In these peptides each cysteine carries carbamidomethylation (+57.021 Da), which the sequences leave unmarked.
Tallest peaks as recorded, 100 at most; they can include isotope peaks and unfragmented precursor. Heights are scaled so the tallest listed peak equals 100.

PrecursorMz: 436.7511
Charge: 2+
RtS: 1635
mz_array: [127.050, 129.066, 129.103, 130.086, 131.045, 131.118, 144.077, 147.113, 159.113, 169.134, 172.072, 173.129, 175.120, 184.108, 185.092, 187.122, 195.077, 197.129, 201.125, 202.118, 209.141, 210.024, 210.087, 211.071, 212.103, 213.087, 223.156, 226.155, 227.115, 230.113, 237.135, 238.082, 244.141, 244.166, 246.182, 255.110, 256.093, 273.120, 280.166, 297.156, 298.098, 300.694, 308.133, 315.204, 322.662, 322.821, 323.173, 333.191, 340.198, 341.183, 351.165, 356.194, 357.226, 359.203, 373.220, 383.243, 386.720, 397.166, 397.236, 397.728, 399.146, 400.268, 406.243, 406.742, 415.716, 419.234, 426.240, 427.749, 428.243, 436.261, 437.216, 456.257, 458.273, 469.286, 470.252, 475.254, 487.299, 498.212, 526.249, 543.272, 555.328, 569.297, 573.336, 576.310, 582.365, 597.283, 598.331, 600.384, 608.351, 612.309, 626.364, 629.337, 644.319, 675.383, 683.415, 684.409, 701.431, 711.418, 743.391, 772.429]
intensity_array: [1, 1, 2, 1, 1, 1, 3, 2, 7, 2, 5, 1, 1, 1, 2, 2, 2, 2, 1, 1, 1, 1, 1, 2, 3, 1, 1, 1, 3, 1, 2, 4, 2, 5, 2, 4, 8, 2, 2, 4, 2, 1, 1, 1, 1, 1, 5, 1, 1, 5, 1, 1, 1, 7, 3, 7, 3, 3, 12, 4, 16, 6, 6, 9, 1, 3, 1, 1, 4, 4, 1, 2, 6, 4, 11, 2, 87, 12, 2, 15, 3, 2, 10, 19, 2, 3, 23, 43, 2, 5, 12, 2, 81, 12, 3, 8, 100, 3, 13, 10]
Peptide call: (+43.01)-QTISRPK
Posterior probability: 85%
Elemental formula: C36H65N13O12
Mass error: +0.1 ppm
Bond coverage: 6 of 6
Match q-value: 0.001
Observed mass: 871.488 Da
Labelled peaks:
m/z 129.103: y_1-H2O
m/z 130.086: y_1-NH3
m/z 144.077: a_1
m/z 147.113: y_1
m/z 172.072: b_1
m/z 173.129: int IS-CO
m/z 201.125: int IS
m/z 226.155: y_2-H2O
m/z 244.141: int SR
m/z 244.166: y_2
m/z 255.110: b_2-H2O
m/z 256.093: b_2-NH3
m/z 273.120: b_2
m/z 300.694: y_5^2
m/z 357.226: int ISR
m/z 383.243: y_3-NH3
m/z 400.268: y_3
m/z 427.749: prec-H2O^2
m/z 428.243: prec-NH3^2
m/z 458.273: int TISR
m/z 469.286: y_4-H2O
m/z 487.299: y_4
m/z 600.384: y_5
m/z 612.309: b_5-NH3
m/z 629.337: b_5
m/z 683.415: y_6-H2O
m/z 684.409: y_6-NH3
m/z 701.431: y_6

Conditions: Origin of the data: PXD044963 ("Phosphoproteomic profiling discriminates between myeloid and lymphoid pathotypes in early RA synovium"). The sample comes from Homo sapiens. Recorded for this sample: material: synovial tissue biopsy; clinical group: rheumatoid arthritis, lymphoid pathotype; treatment: none (treatment-naive); extract: total proteome. The protease here was trypsin. Measured on Q Exactive.